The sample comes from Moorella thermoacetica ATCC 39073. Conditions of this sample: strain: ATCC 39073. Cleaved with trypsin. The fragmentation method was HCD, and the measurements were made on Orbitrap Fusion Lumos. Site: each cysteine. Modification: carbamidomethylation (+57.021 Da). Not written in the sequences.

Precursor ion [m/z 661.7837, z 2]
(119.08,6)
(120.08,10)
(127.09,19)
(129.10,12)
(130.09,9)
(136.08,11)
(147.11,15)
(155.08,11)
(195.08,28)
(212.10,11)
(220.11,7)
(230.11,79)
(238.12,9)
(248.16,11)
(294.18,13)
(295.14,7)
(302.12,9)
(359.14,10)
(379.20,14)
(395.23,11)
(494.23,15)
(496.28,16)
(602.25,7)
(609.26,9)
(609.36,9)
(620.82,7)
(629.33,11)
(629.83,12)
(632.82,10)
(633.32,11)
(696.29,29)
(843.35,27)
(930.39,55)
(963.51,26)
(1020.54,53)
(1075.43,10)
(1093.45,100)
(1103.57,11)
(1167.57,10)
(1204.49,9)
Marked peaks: 120.08 [imm(F)]; 129.10 [y1-H2O]; 130.09 [y1-NH3]; 136.08 [imm(Y)]; 147.11 [y1]; 212.10 [b2-H2O]; 230.11 [b2]; 248.16 [y2]; 379.20 [y3]; 494.23 [y4]; 602.25 [y10-H2O 2+]; 609.26 [y5]; 696.29 [y6]; 843.35 [y7]; 930.39 [y8]; 1075.43 [y9-H2O]; 1093.45 [y9]; 1204.49 [y10-NH3]
Assignment: TQYSFSDDMTK
Confidence: firm, 99%
Molecular formula: C56H83N13O22S; Monoisotopic mass: 1321.5496 Da; Cleavages seen: 9 of 10; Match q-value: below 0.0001
Another precursor seems to contribute: GPM(ox)GPEQLTTFK [z=2] - 155.08 [b2]; 294.18 [y2]; 302.12 [b3]; 359.14 [b4]; 395.23 [y3]; 496.28 [y4]; 609.36 [y5]; 963.51 [y8]; 1020.54 [y9]; 1167.57 [y10]